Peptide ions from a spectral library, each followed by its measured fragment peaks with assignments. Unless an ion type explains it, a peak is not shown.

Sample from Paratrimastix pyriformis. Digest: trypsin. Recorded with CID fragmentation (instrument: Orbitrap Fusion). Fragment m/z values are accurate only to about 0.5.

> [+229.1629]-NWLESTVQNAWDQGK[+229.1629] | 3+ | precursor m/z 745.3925
376.35   12% y_1
377.36   3% y_1 iso1
431.99   9% y_5^2
433.29   23% y_2
434.32   5% y_2 iso1
521.43   13% b_7-H2O^2
524.35   5% y_7^2
561.37   11% y_3
562.40   4% y_3 iso1
651.62   11% b_9^2
658.37   4% y_4-H2O
659.30   2% y_4-H2O iso1
676.40   29% y_4
677.53   11% y_4 iso1
687.19   100% b_10^2
780.18   25% b_11^2
859.47   2% b_5
862.39   19% y_5
933.50   4% y_6
934.37   2% y_6 iso1
943.44   2% b_6-NH3
960.58   6% b_6
961.41   3% b_6 iso1
1059.55   9% b_7
1060.52   6% b_7 iso1
1175.61   4% y_8
1187.65   6% b_8
1188.69   4% b_8 iso1
1372.82   6% b_10
1373.83   6% b_10 iso1
Estimated probability: 99%

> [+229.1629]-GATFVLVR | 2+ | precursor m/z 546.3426
175.14   32% y_1
257.23   10% y_2-NH3
274.24   4% y_2
330.29   4% a_2
358.29   9% b_2
370.18   11% y_3-NH3
387.27   6% y_3
431.33   4% a_3
459.28   12% b_3
486.28   5% y_4
537.35   44% precursor-H2O^2
606.33   38% b_4
633.26   12% y_5
705.35   82% b_5
734.42   14% y_6
805.41   7% y_7
818.53   100% b_6
917.62   58% b_7
Estimated probability: 99%

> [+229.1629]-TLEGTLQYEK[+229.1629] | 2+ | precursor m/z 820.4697
303.26   7% a_1
331.30   22% b_1
376.33   37% y_1
377.31   2% y_1 iso1
416.33   5% a_2
426.29   4% b_2-H2O
444.32   22% b_2
505.32   22% y_2
506.24   2% y_2 iso1
545.31   11% a_3
555.38   3% b_3-H2O
573.30   64% b_3
574.28   4% b_3 iso1
630.36   16% b_4
631.47   1% b_4 iso1
668.37   46% y_3
669.45   3% y_3 iso1
713.37   8% b_5-H2O
731.42   34% b_5
779.46   9% y_4-NH3
796.41   35% y_4
797.46   7% y_4 iso1
811.51   98% precursor-H2O^2
826.43   6% b_6-H2O
844.49   24% b_6
909.65   28% y_5
954.67   3% b_7-H2O
972.65   44% b_7
992.57   3% y_6-H2O
1010.62   15% y_6
1049.55   3% y_7-H2O
1067.76   100% y_7
1107.62   2% a_8
1135.73   19% b_8
1178.68   6% y_8-H2O
1196.82   43% y_8
1236.76   3% a_9
1246.73   2% b_9-H2O
1264.79   39% b_9
1265.88   4% b_9 iso1
1309.85   31% y_9
1311.04   4% y_9 iso1
Estimated probability: 99%

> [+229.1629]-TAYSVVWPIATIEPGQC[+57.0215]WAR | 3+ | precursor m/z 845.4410
376.20   9% b_5^2
592.26   8% y_4
623.96   10% b_9^2
644.81   2% y_11^2
652.45   2% b_4
659.49   13% b_10^2
700.86   18% b_11-H2O^2 or y_12^2
709.65   10% b_11^2
720.44   3% y_5
750.15   12% y_13^2
751.45   9% b_5
757.54   100% b_12-H2O^2
766.25   10% b_12^2
777.27   7% y_6
821.95   9% b_13-H2O^2
832.48   6% b_6-H2O
850.47   12% b_6
874.42   65% y_7
875.55   8% y_7 iso1
1003.66   72% y_8
1004.68   12% y_8 iso1
1036.60   37% b_7
1037.73   8% b_7 iso1
1116.64   5% y_9
1117.62   3% y_9 iso1
1217.70   7% y_10
1218.67   2% y_10 iso1
1317.84   4% b_10
1498.74   3% y_13
1661.00   3% b_13
Estimated probability: 99%